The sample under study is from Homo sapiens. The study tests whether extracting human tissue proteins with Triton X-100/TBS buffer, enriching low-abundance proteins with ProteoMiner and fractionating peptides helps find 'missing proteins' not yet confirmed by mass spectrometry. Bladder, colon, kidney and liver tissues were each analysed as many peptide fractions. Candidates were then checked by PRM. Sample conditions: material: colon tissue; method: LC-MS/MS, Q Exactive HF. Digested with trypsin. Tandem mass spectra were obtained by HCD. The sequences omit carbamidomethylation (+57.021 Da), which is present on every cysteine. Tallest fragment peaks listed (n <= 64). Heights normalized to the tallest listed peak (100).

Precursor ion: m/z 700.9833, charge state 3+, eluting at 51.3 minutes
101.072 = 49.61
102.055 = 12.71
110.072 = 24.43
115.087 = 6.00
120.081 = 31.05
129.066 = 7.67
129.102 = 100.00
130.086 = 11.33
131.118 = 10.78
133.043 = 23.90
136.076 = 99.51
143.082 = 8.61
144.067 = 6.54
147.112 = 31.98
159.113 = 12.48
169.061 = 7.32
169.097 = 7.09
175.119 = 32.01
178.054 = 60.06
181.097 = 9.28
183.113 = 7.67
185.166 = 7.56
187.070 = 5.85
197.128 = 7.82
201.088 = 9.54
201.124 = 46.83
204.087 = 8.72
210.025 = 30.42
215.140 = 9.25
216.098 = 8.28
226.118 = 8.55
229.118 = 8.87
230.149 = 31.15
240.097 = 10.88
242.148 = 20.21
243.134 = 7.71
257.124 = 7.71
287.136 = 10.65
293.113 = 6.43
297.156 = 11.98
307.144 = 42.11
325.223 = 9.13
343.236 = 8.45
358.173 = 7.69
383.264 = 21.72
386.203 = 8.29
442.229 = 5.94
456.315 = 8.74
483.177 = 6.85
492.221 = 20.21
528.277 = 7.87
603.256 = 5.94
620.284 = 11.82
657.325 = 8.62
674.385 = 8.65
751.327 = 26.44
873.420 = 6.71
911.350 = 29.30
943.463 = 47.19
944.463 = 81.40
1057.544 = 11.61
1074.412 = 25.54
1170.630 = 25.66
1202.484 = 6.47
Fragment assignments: 101.072 -> Q immonium | 102.055 -> E immonium | 129.102 -> y1-H2O | 130.086 -> y1-NH3 | 133.043 -> C(cam) immonium | 136.076 -> Y immonium | 147.112 -> y1 | 159.113 -> a2 | 169.097 -> b2-H2O | 287.136 -> SQA internal | 297.156 -> b3-H2O | 307.144 -> y2 | 358.173 -> SQAA internal | 386.203 -> b4 | 442.229 -> AELQ internal | 492.221 -> y4 | 528.277 -> b6 | 603.256 -> y5-NH3 | 620.284 -> y5 | 657.325 -> b7 | 751.327 -> y6 | 911.350 -> y7 | 1074.412 -> y8 | 1202.484 -> y9
Proposed peptides:
1. VSQAAAELQQYCMQNACK picked at isotope +1 [probable, 90%]
Modifications: only the fixed ones
Molecular formula: C85H138N26O30S3
Stretches of unproven order: V1-A4, L8-Q9, N15-A16